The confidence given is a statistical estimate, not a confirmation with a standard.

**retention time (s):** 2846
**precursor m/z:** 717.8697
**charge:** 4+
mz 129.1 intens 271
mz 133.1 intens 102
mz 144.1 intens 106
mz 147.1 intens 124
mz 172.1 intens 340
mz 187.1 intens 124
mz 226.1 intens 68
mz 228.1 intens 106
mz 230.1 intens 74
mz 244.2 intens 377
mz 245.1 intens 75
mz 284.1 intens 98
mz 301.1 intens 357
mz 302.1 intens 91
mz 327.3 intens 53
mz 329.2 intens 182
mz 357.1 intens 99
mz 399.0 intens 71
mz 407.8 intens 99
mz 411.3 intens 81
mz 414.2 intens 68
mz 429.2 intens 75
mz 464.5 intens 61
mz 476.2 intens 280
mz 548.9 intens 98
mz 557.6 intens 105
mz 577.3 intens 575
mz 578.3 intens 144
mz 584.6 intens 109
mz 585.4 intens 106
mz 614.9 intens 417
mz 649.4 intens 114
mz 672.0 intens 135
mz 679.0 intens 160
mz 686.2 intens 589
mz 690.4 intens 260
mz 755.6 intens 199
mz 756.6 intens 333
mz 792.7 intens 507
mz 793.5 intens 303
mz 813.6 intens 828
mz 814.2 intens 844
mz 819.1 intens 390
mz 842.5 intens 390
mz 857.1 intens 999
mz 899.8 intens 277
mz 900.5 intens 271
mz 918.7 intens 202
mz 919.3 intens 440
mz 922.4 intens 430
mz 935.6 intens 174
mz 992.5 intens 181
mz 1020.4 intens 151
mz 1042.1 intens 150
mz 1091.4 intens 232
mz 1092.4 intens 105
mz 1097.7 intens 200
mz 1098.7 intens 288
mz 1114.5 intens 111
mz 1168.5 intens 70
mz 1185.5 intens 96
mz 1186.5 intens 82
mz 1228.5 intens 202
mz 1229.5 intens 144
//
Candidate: NGELTRTLNDAVEVKHADNTLTFGPR
Confidence: almost certain, 99%
Not ruled out: none found
Chemical formula: C122H198N38O42
Calculated monoisotopic mass: 2867.4526 Da
Error: -1.0 ppm
Bond coverage: 16 of 25
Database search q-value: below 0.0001
Neutral mass: 2867.450 Da
Order taken from the database: N1-G2, T5-L8, E13-V14, D18-T20, G24-R26
What each peak is:
a2: 144.1
b2: 172.1
b3-NH3: 284.1
b3: 301.1
b6-H2O++: 327.3
y3: 329.2
b4: 414.2
y4: 476.2
y5: 577.3
y5 isotope: 578.3
y11++: 614.9
y12++: 679.0
y6: 690.4
b14++: 756.6
y14++: 792.7
y22+++: 819.1
y15++: 842.5
y23+++: 857.1
y24+++: 899.8
y17++: 935.6
y18++: 992.5
y9: 1020.4
y10: 1091.4
y10 isotope: 1092.4
b10: 1114.5
b11: 1185.5
b11 isotope: 1186.5
y11: 1228.5
y11 isotope: 1229.5

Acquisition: The sample was digested using trypsin. Instrument: Orbitrap Fusion; fragmentation: HCD. The fragment scans are low resolution (about ±0.5 m/z).